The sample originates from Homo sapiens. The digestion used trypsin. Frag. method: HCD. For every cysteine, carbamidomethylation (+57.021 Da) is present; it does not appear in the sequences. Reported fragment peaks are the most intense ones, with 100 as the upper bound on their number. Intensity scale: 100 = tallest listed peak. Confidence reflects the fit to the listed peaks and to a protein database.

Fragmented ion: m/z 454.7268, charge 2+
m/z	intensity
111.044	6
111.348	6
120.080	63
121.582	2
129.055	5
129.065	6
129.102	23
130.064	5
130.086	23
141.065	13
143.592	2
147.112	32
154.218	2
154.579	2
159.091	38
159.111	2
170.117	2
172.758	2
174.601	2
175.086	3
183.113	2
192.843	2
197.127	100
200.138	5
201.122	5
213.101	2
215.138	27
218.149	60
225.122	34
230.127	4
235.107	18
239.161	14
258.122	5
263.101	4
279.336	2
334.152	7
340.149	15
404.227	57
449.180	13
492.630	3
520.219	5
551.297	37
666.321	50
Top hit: ELN(+0.98)FWAK
Confidence in the match: confident
Chemical formula: C44H61N9O12
Mass error: -5.4 ppm
Backbone bonds with an ion: 5 of 6
Observed mass: 907.439 Da
Annotation: 120.08 is imm(F), 218.15 is y2, 404.23 is y3, 666.32 is y5, 159.09 is imm(W), 551.30 is y4, 225.12 is b2-H2O, 147.11 is y1, 215.14 is a2, 129.10 is y1-H2O, 130.09 is y1-NH3, 235.11 is internal-N(+0.98)F-CO, 340.15 is b3-H2O, 449.18 is internal-N(+0.98)FW, 334.15 is internal-FW, 201.12 is y2-NH3, 520.22 is internal-N(+0.98)FWA, 200.14 is y2-H2O, 258.12 is internal-WA, 230.13 is internal-WA-CO, 263.10 is internal-N(+0.98)F